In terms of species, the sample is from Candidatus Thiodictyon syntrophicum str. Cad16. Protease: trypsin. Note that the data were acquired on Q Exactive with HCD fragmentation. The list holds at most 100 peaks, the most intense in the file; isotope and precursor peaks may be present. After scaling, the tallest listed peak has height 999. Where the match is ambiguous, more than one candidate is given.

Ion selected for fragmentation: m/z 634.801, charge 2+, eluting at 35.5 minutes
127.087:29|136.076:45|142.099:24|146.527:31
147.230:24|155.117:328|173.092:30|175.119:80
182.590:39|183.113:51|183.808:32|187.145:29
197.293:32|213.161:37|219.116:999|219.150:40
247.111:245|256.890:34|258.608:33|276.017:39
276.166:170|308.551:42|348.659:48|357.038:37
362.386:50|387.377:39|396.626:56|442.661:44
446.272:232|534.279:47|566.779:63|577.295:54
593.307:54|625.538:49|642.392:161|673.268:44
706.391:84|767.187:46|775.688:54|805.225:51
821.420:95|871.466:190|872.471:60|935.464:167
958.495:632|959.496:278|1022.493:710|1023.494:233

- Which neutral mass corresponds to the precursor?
  Neutral mass: 1267.587 Da; formula: (m/z − 1.00728) × 2.

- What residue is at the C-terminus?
  R, arginine.

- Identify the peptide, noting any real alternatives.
  M[Oxidation]VSNDLM[Oxidation]GITR (confidence 0.99)

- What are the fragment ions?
  - 175.119: y1
- 276.166: y2
- 446.272: y4
- 593.307: y5
- 706.391: y6
- 821.420: y7
- 935.464: y8
- 1022.493: y9
- 247.111: b2
- 642.392: y6-CH4SO
- 871.466: y8-CH4SO
- 958.495: y9-CH4SO
- 183.113: b2-CH4SO
- 219.116: a2
- 872.471: y8-CH4SO isotope
- 959.496: y9-CH4SO isotope
- 1023.494: y9 isotope

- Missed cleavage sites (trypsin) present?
  There are none.

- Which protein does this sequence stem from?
  Adenylyl-sulfate reductase subunit alpha (THSYN_16400, A0A2K8UBE1), residues 90 to 100.

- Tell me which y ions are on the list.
  y1, y2, y4, y5, y6, y7, y8 and y9.